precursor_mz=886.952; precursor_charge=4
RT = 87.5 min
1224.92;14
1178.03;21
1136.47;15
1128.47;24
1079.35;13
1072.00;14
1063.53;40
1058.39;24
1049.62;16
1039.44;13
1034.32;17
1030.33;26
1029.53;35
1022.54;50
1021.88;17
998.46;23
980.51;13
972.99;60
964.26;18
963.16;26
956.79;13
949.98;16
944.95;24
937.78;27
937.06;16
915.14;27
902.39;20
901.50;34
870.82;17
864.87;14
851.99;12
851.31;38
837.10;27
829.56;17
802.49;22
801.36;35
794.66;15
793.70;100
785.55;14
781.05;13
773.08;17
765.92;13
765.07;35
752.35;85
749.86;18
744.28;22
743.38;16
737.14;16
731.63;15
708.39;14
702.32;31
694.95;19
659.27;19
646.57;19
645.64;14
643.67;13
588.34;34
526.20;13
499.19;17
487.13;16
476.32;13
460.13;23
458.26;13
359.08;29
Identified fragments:
708.39 y6
765.07 y13²⁺
793.70 y14²⁺
901.50 y16²⁺
937.06 y17²⁺
972.99 y18²⁺
1021.88 y19²⁺
752.35 y21³⁺
1029.53 y30³⁺
460.13 b4
588.34 b6
659.27 b7
702.32 b14²⁺
801.36 b16²⁺
837.10 b17²⁺
980.51 b20²⁺
499.19 b5-H2O
359.08 y3 or b3
Proposed sequence: NMITGAAQM(ox)DGAILVVAATDGPMPQTHEHVLLAR
Estimated probability: 0.85
Other possibilities: NM(ox)ITGAAQMDGAILVVAATDGPMPQTHEHVLLAR (0.15)
Theoretical neutral mass: 3543.7636 Da | Share of listed intensity explained: 42% | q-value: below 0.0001 | Protein match: Elongation factor Tu (tuf, U1G9Y4) | Species: Cutibacterium granulosum | Observed mass: 3543.779 Da | Order not fixed by the main ion series: N1-T4, G5-A6, Q8-I13, T19-D20, P22-E28, H29-R34

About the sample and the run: The sample was prepared from Cutibacterium granulosum DSM 20700. Proteolysis: trypsin. Setup: Orbitrap Fusion Lumos, CID. Low-resolution MS/MS; allow 0.5 m/z on fragment masses.